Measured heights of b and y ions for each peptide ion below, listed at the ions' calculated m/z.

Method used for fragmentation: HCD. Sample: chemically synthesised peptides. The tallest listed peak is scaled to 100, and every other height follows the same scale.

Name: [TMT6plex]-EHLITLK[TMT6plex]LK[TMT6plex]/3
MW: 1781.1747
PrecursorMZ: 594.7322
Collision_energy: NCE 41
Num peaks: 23
248.639 4 b2++
305.182 5 b3++
359.213 87 b1
376.276 77 y1
423.812 7 y3++
480.355 11 y4++
489.360 64 y2
496.272 100 b2
530.878 26 y5++
587.420 35 y6++
609.356 77 b3
643.962 24 y7++
647.418 17 b7++
703.960 4 b8++
712.492 21 y8++
722.440 33 b4
823.488 17 b5
846.618 19 y3
936.572 12 b6
959.702 12 y4
1060.749 32 y5
1173.833 18 y6
1286.918 8 y7

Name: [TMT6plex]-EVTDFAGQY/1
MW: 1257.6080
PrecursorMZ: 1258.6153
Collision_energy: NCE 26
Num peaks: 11
359.213 15 b1
458.281 25 b2
559.329 19 b3
585.267 1 y5
674.356 100 b4
801.341 2 y7
821.424 58 b5
892.461 84 b6
900.410 2 y8
949.483 38 b7
1077.541 77 b8

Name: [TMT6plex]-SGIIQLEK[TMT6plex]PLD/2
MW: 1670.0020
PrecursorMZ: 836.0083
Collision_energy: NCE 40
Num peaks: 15
247.129 7 y2
344.182 15 y3
472.287 3 y6++
487.308 100 b3
600.392 75 b4
664.421 40 b8++
701.440 43 y4
712.948 4 b9++
728.450 93 b5
769.490 5 b10++
830.482 15 y5
841.534 36 b6
943.566 16 y6
970.577 44 b7
1071.625 5 y7

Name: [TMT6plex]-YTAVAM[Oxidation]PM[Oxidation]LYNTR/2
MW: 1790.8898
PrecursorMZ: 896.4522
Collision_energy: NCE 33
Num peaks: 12
175.119 43 y1
276.167 7 y2
390.210 11 y3
393.234 100 b1
494.281 64 b2
553.273 11 y4
565.318 86 b3
664.387 86 b4
666.357 14 y5
735.424 89 b5
910.445 14 y7
1128.518 4 y9

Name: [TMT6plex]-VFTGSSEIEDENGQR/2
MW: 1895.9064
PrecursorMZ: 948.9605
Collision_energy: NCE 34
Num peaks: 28
175.119 31 y1
303.178 4 y2
329.239 100 b1
360.199 9 y3
474.242 34 y4
476.307 47 b2
577.355 27 b3
603.284 84 y5
634.376 12 b4
718.311 24 y6
721.408 14 b5
808.440 9 b6
847.354 8 y7
937.483 35 b7
960.438 16 y8
1050.567 14 b8
1089.481 5 y9
1176.513 8 y10
1179.609 13 b9
1263.545 7 y11
1294.636 30 b10
1320.566 21 y12
1421.614 17 y13
1423.679 9 b11
1537.722 3 b12
1568.682 25 y14
1594.743 2 b13
1722.802 4 b14

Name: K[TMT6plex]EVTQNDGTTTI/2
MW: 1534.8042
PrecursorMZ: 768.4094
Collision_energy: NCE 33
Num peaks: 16
132.102 7 y1
233.150 50 y2
334.197 16 y3
465.266 15 b6++
487.308 45 b2
522.780 31 b7++
551.291 27 b8++
586.376 100 b3
601.814 24 b9++
687.424 68 b4
815.482 95 b5
929.525 47 b6
1044.552 59 b7
1101.574 35 b8
1202.621 55 b9
1303.669 15 b10

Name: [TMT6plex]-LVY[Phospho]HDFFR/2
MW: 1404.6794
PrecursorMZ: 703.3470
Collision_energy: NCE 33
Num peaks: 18
175.119 42 y1
322.187 14 y2
343.254 34 b1
411.709 3 b4++
442.323 18 b2
469.256 100 y3
532.224 2 y7++
542.757 21 b6++
584.283 7 y4
616.291 11 b7++
685.352 14 b3
721.342 6 y5
822.411 6 b4
937.438 57 b5
964.371 9 y6
1063.440 16 y7
1084.507 7 b6
1231.575 12 b7